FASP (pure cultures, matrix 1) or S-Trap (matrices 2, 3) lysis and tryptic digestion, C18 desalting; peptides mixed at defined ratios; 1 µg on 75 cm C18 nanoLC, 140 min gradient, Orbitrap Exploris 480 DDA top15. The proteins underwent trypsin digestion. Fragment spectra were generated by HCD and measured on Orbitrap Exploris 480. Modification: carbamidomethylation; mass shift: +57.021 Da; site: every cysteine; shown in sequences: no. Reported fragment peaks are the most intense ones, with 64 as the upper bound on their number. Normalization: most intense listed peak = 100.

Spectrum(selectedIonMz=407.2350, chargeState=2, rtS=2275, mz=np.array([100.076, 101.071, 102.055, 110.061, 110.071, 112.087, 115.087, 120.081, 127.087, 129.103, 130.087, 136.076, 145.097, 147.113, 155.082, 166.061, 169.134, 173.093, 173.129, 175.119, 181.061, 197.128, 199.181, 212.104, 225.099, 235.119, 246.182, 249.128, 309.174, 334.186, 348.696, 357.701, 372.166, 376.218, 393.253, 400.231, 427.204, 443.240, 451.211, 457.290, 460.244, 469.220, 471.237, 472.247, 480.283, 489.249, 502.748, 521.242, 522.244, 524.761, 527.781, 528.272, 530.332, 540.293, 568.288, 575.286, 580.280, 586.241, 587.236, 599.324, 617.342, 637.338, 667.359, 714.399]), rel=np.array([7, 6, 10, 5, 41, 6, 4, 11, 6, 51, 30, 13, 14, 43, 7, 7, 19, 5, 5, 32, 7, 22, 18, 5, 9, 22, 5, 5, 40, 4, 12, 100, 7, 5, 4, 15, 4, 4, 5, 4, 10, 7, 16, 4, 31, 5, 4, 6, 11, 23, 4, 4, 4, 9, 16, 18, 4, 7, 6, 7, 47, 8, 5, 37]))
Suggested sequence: VPHSFVK
Reliability: 0.99
Modifications: none | Formula: C39H60N10O9 | Theoretical neutral mass: 812.4545 Da | Precursor mass error: +1.2 ppm | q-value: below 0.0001 | Precursor neutral mass: 812.455 Da
Peak identities: 147.113 -> y1, 246.182 -> y2, 393.253 -> y3, 480.283 -> y4, 617.342 -> y5, 309.174 -> y5++, 714.399 -> y6, 357.701 -> y6++, 197.128 -> b2, 334.186 -> b3, 568.288 -> b5, 667.359 -> b6, 129.103 -> y1-H2O, 130.087 -> y1-NH3, 599.324 -> y5-H2O, 348.696 -> y6-H2O++, 169.134 -> a2, 540.293 -> a5, 225.099 -> HS internal, 235.119 -> PH internal, 372.166 -> HSF internal, 469.220 -> PHSF internal, 471.237 -> HSFV internal, 110.071 -> Imm-H, 120.081 -> Imm-F